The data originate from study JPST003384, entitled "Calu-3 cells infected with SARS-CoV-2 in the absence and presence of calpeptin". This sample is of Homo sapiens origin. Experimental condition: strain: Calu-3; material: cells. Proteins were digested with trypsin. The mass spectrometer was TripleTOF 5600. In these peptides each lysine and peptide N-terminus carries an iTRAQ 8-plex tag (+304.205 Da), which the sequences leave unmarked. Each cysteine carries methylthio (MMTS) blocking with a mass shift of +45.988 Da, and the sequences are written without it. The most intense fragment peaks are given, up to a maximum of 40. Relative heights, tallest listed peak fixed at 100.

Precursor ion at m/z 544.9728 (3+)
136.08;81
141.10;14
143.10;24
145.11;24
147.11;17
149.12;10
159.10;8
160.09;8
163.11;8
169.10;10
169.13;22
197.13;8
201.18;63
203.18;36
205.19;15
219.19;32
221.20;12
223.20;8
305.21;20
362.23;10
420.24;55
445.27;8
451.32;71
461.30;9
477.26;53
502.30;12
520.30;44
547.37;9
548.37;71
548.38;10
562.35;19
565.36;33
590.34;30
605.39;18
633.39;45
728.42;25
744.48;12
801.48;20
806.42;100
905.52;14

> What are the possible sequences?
{"DGLTDVYNK": "very high"}

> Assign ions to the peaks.
451.32 y1 +K, 565.36 y2 +N, 728.42 y3 +Y, 420.24 b1 +D, 477.26 b2 +G, 590.34 b3 +L, 806.42 b5 +TD, 562.35 a3, 136.08 Imm-Y, 305.21 cleaved tag